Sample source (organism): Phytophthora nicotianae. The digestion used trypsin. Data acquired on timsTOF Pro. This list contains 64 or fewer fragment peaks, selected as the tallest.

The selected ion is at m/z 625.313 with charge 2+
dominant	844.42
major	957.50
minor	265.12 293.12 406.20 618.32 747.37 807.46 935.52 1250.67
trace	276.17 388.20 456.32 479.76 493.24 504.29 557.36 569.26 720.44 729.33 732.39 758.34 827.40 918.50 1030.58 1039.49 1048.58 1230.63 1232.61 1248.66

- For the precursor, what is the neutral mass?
  1248.611 Da, from (m/z − 1.00728) × 2.

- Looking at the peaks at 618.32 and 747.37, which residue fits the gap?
  Between the peaks lies a gap of 129.05, matching glutamate (E), for which the residue mass is 129.04.

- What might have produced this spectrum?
  EYLPENLDTR 0.99

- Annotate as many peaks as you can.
  * 844.42 = y7
* 957.50 = y8
* 747.37 = y6
* 293.12 = b2
* 618.32 = y5
* 265.12 = a2
* 406.20 = b3
* 569.26 = int. PENLD
* 827.40 = y7-NH3
* 276.17 = y2

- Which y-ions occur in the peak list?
  y2, y5, y6, y7 and y8.

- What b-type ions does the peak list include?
  b2 and b3.